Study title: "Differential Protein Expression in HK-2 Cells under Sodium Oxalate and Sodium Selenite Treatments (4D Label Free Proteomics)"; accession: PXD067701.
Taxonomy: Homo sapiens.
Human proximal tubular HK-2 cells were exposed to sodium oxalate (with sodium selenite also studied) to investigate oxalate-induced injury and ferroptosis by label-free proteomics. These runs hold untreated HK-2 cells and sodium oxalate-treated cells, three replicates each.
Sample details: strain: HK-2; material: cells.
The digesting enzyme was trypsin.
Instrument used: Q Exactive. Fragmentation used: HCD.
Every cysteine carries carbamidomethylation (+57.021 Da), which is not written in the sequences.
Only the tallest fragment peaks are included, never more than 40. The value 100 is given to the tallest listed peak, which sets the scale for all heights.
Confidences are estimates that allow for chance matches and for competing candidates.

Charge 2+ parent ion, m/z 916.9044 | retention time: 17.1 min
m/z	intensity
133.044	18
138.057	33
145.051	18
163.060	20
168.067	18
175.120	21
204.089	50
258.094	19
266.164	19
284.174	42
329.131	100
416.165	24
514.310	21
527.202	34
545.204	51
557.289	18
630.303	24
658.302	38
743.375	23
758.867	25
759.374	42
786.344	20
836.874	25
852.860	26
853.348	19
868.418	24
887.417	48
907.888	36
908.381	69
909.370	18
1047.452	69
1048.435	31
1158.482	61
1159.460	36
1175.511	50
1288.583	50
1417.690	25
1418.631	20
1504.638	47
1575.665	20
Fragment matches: 284.174 [y2]; 557.289 [y4]; 887.417 [y8]; 1047.452 [y9]; 1175.511 [y10]; 1288.583 [y11]; 1504.638 [y13]; 1575.665 [y14]; 836.874 [y15^2]; 258.094 [b2]; 329.131 [b3]; 416.165 [b4]; 545.204 [b5]; 658.302 [b6]; 786.344 [b7]; 266.164 [y2-H2O]; 1158.482 [y10-NH3]; 527.202 [b5-H2O]; 133.044 [a1]; 907.888 [parent-H2O^2]; 908.381 [parent-NH3^2]
Potential peptides: {"CPASEIQCGSGECIHK": "high"}
Theoretical neutral mass: 1831.7651 Da; Share of listed intensity explained: 64%; Bonds covered: 10 of 15; Taxon: Homo sapiens